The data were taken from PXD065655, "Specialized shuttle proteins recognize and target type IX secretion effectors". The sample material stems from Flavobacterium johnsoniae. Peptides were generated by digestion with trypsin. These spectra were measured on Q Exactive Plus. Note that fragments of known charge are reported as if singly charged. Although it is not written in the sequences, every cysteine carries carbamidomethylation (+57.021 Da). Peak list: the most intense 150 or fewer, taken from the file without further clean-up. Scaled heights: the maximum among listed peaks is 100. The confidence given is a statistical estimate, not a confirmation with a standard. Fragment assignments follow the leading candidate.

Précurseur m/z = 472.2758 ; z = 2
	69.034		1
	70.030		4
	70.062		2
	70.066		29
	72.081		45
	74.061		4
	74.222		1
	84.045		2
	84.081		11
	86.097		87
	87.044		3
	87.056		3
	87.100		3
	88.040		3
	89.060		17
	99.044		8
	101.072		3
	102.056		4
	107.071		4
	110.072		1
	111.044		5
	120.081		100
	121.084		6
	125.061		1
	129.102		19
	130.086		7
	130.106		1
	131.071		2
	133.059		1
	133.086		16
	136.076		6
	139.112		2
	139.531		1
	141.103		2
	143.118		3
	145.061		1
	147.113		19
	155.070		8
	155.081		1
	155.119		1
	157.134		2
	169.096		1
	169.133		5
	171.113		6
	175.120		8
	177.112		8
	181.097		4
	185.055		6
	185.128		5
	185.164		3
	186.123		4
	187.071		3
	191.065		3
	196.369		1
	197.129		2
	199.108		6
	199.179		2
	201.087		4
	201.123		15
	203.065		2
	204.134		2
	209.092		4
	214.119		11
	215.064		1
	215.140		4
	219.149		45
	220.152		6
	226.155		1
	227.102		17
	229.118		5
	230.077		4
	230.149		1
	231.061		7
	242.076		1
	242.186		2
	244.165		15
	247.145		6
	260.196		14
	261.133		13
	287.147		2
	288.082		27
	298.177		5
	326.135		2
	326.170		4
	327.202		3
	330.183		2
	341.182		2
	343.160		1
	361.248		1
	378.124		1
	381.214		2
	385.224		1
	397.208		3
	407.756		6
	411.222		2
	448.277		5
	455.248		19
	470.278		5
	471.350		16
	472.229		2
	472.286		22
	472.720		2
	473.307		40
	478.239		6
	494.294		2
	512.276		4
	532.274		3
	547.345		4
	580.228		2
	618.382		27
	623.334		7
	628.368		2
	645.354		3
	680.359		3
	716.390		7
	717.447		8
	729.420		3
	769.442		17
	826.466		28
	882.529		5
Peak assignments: 70.066 (imm. P) | 72.081 (imm. V) | 74.061 (imm. T) | 84.081 (imm. K-NH3) | 86.097 (imm. L/I) | 87.100 (imm. L/I iso1) | 102.056 (a1) | 129.102 (y1-H2O) | 130.086 (y1-NH3) | 130.106 (y1-H2O iso1) | 147.113 (y1) | 199.108 (a2) | 209.092 (b2-H2O) | 227.102 (b2) | 242.186 (y2-H2O) | 260.196 (y2) | 298.177 (a3) | 326.170 (b3) | 361.248 (y3) | 397.208 (b4) | 407.756 (y8++) | 448.277 (y4) | 547.345 (y5) | 618.382 (y6) | 717.447 (y7)
Possible sequences:
1) [+27.9949]-TPVAVSTIK | 0.85
Formula: C42H74N10O14
Precursor mass error: -1.6 ppm
Bonds covered: 8 of 8
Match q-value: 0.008
Observed mass: 942.537 Da
Stretches of unproven order: none